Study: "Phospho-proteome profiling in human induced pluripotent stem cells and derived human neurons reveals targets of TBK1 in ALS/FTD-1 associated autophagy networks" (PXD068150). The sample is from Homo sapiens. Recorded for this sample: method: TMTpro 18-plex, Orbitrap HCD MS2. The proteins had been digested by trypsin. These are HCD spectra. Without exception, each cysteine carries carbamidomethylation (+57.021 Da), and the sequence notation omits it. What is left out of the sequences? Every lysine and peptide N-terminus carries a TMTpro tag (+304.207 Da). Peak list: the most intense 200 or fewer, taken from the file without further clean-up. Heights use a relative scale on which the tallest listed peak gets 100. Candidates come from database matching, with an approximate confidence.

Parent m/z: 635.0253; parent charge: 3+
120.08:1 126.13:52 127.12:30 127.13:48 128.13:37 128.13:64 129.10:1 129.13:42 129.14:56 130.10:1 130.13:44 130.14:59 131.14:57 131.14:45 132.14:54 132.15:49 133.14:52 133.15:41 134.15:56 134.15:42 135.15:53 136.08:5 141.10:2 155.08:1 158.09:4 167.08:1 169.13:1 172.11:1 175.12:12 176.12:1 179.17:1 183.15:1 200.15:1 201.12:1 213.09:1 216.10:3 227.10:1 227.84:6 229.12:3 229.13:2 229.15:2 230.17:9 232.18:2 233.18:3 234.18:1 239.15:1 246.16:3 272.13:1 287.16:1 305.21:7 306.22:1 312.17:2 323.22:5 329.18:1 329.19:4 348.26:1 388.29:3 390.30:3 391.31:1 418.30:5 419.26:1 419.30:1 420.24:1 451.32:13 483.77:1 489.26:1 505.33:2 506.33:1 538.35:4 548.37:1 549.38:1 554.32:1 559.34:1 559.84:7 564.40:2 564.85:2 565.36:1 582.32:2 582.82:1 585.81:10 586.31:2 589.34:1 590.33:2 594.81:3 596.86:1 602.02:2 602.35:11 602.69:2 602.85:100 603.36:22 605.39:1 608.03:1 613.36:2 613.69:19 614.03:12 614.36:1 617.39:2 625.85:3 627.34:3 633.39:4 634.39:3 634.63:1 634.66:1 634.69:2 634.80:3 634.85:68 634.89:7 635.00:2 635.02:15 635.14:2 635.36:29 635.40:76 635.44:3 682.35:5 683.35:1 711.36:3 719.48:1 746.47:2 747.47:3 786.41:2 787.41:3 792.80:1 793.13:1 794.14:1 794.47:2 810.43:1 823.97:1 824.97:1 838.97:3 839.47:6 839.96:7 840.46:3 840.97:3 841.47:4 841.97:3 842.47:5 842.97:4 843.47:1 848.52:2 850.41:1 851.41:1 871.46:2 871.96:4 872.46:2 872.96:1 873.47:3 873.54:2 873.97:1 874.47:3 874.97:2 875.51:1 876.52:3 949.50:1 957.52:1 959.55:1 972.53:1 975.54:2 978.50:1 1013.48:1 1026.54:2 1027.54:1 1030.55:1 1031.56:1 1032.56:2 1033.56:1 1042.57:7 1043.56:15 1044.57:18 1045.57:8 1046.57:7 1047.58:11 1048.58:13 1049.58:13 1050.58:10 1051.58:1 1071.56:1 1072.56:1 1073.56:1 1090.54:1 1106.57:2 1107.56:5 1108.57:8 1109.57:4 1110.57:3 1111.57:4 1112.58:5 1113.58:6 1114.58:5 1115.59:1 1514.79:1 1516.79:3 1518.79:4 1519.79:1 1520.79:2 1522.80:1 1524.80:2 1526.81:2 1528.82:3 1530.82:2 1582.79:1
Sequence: NYEVRPEM(ox)LK
Match confidence: highly likely
Elemental formula: C72[13C]14H141N17[15N]4O24S; Theoretical neutral mass: 1902.0530 Da; Precursor error: +0.6 ppm; Intensity explained: 58%; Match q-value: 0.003; Residues the ladder does not order: P6-M8
Labelled peaks: {"451.32": "y1+ +K", "564.40": "y2+ +L", "596.86": "y7++", "419.26": "b1+ +N", "582.32": "b2+ +Y", "711.36": "b3+ +E", "810.43": "b4+ +V", "483.77": "b5++ +R", "873.54": "y5-CH4SO+", "564.85": "y7-CH4SO++", "949.50": "b5-NH3+", "554.32": "a2+", "613.69": "precursor-CH4SO+++", "635.02": "precursor+++", "136.08": "immonium Y", "305.21": "intact tag", "126.13": "tag reporter", "127.12": "tag reporter", "127.13": "tag reporter", "128.13": "tag reporter", "128.13": "tag reporter", "129.13": "tag reporter", "129.14": "tag reporter", "130.13": "tag reporter", "130.14": "tag reporter", "131.14": "tag reporter", "131.14": "tag reporter", "132.14": "tag reporter", "132.15": "tag reporter", "133.14": "tag reporter", "133.15": "tag reporter", "134.15": "tag reporter", "134.15": "tag reporter", "135.15": "tag reporter", "306.22": "intact tag iso1", "565.36": "y7-CH4SO++ iso1", "614.03": "precursor-CH4SO+++ iso1", "614.36": "precursor-CH4SO+++ iso2", "635.36": "precursor+++ iso1"}
Probable second peptide in the scan: ISQLEM(ox)AR [z=2] - y1+ 175.12, y2+ 246.16, b2+ 505.33, b3+ 633.39, b4+ 746.47, y7+ 850.41, b5+ 875.51